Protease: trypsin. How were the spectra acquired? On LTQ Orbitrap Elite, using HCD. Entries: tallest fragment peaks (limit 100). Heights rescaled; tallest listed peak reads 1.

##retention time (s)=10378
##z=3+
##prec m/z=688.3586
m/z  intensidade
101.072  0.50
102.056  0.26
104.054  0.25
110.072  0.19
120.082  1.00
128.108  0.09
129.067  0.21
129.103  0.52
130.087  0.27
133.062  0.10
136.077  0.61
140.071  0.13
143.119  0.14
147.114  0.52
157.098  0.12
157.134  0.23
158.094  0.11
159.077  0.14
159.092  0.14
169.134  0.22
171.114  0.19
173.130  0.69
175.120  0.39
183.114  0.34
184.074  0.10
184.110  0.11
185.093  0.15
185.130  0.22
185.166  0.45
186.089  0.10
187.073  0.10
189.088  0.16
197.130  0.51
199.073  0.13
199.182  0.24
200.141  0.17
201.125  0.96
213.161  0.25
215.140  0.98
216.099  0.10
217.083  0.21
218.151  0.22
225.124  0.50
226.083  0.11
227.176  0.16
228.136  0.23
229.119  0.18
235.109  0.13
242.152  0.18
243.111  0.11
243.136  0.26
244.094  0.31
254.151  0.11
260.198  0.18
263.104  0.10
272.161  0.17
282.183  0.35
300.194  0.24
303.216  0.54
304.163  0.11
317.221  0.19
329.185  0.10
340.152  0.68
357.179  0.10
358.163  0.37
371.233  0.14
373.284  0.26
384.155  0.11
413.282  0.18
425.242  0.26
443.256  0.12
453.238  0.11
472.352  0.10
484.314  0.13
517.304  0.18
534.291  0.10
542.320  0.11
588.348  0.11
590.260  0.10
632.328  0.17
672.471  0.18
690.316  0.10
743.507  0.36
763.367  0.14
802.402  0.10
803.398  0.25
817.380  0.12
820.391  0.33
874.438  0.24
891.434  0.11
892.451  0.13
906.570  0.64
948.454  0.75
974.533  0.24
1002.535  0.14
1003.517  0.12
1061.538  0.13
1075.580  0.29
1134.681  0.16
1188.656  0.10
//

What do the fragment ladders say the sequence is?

The precursor appears at m/z 688.3586 with charge 3+; its neutral mass is 2062.054 Da.

y ladder as read from the C-terminus, with water plus a proton (19.018) as the base:
y1 147.114: +128.096 = K
y2 218.151: +71.037 = A
y3 317.221: +99.070 = V
y5 517.304: +200.083 = a gap that may be A + E (this step gives no order)
y6 632.328: +115.024 = D
y7 763.367: +131.039 = M
y8 820.391: +57.024 = G
y9 891.434: +71.043 = A
y10 948.454: +57.020 = G
y11 1061.538: +113.084 = L/I
MH+ minus the last y ion: 1001.52 = a stretch of undetermined residues

b series, N-terminal end first, starting from the mass of a proton (1.007):
b2 201.125: +200.118 = a gap that may be L/I + S, or T + V (this step gives no order)
b3 300.194: +99.069 = V
b4 413.282: +113.088 = L/I
b5 542.320: +129.038 = E
b 1002.535: +460.215 = a stretch of undetermined residues

From these steps alone: (200.118 Da)VLE(460.215 Da)LGAGMD(200.083 Da)VAK. Any L could be I.

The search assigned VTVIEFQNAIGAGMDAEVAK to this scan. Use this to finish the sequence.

- VT: calculated 200.116, observed 200.118
- FQNA: calculated 460.207, observed 460.215
- AE: calculated 200.080, observed 200.083
Its calculated mass is 2062.040 Da, and the precursor gives 2062.054.

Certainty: near certain, 99%
Matched peaks: 147.114 [y1+], 218.151 [y2+], 317.221 [y3+], 517.304 [y5+], 632.328 [y6+], 763.367 [y7+], 820.391 [y8+], 891.434 [y9+], 948.454 [y10+], 1061.538 [y11+], 201.125 [b2+], 300.194 [b3+], 413.282 [b4+], 542.320 [b5+], 1002.535 [b9+], 129.103 [y1-H2O+], 130.087 [y1-NH3+], 200.141 [y2-H2O+], 817.380 [y16-NH3++], 183.114 [b2-H2O+], 282.183 [b3-H2O+], 173.130 [a2+], 974.533 [a9+], 186.089 [GAG internal], 242.152 [AIG internal], 443.256 [TVIE internal], 101.072 [Q immonium], 102.056 [E immonium], 104.054 [M immonium], 120.082 [F immonium]
Probably mixed in: ELDIYASLVLIK, 2+, precursor 688.91. Ions: 243.136 [b2+], 260.198 [y2+], 358.163 [b3+], 373.284 [y3+], 472.352 [y4+], 672.471 [y6+], 743.507 [y7+], 906.570 [y8+], 1134.681 [y10+]